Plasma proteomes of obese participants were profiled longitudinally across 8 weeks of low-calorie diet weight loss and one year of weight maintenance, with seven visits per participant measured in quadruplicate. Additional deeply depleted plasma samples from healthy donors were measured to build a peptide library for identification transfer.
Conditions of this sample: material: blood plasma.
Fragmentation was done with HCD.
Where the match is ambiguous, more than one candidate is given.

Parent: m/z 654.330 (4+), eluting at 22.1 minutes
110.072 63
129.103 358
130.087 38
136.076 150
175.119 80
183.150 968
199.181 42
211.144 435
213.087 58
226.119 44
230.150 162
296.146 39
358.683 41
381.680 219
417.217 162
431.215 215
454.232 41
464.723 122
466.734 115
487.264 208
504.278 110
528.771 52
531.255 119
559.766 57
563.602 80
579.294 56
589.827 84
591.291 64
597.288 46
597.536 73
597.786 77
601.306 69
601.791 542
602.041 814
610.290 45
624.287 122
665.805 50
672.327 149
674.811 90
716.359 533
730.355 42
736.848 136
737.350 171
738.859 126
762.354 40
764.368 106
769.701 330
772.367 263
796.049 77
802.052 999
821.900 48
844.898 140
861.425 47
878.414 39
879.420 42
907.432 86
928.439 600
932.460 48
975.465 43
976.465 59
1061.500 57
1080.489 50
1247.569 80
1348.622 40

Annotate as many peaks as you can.
y1 +R 175.119, y4 +VTE 504.278, y6 +PD 716.359, y6(2+) 358.683, y8 +PD 928.439, y8(2+) 464.723, y9(2+) +K 528.771, y10(2+) +T 579.294, y12(2+) +GE 672.327, y13(2+) +E 736.848, y14(2+) +A 772.367, y15(2+) +V 821.900, y17(2+) +GN 907.432, y22(3+) 769.701, y23(3+) +P 802.052, y23(4+) 601.791, b2 +PL 211.144, a2 183.150, internal-PD 213.087, internal-TK 230.150, internal-PPTSA 454.232, internal-PPTSAH 591.291, H immonium 110.072, y23(4+) M+1 602.041, y13(2+) M+1 737.350

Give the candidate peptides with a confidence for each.
* PLPPTSAHGNVAEGETKPDPDVTER	highly likely